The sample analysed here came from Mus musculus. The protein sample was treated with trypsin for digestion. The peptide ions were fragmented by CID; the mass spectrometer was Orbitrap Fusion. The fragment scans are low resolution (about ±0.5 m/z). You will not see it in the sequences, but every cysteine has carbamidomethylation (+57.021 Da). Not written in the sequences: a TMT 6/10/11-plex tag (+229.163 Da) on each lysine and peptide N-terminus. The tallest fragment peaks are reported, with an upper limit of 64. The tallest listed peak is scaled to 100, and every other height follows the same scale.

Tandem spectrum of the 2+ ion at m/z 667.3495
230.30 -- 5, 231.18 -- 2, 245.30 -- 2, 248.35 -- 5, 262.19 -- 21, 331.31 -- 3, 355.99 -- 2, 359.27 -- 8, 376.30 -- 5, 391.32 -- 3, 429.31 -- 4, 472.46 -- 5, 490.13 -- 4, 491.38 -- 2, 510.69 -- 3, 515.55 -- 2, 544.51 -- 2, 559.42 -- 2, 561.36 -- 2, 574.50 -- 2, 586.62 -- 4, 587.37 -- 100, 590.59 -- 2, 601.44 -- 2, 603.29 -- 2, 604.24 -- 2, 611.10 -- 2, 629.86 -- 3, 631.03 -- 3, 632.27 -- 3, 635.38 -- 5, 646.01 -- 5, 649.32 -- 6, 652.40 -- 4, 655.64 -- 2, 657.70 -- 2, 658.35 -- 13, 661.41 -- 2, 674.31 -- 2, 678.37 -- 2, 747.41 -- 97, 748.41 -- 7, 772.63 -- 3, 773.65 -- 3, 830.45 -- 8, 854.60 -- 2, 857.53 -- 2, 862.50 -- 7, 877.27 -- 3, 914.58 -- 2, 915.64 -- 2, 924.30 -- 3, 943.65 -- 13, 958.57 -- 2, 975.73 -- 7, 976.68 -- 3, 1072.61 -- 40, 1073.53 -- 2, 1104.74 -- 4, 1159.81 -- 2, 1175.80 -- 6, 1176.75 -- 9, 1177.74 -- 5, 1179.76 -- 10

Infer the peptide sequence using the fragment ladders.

Precursor neutral mass is 1332.684 Da (m/z 667.3495, charge state 2+).

y series, C-terminal residue first, counted from water plus a proton (19.018):
y2 262.19: +243.17 = a gap, perhaps D + Q, or E + N, or G + W, or R + S
y3 391.32: +129.13 = E
y5 561.36: +170.04 = a gap, perhaps A + V, or G + L/I
y6 747.41: +186.05 = W
y7 862.50: +115.09 = D
From the final y ion to the full peptide (MH+): 471.19 = a gap, perhaps E + L/I, or N + Q, after taking off the terminal +229.16

With a proton (1.007) as the starting point, the b ladder from the N-terminus reads:
b1 359.27: +358.26 = E with the terminal +229.16
b2 472.46: +113.19 = L/I
b3 587.37: +114.91 = D
b5 830.45: +243.08 = a gap, perhaps D + Q, or E + N, or G + W, or R + S
b6 943.65: +113.20 = L/I
b7 1072.61: +128.96 = E
What remains between the final b ion and the whole peptide (MH+, less water)? 243.07 = a gap, perhaps D + Q, or E + N, or G + W, or R + S

Joining the ladders at b 830.45 and y 561.36: 57.11 = G

That gives ELDWGLE(243.17 Da); these steps do not settle the rest. Leu and Ile weigh the same, so both are written L.

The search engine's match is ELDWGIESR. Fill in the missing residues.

The gap of 243.17 is SR, calculated 243.133.
Total: 1332.688 Da calculated, 1332.684 Da from the precursor.

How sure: 99%
Peak assignments:
262.19  y2
391.32  y3
561.36  y5
747.41  y6
862.50  y7
359.27  b1
472.46  b2
587.37  b3
830.45  b5
943.65  b6
1072.61  b7
331.31  a1
559.42  a3
658.35  precursor-18^2
748.41  y6 iso1
1073.53  b7 iso1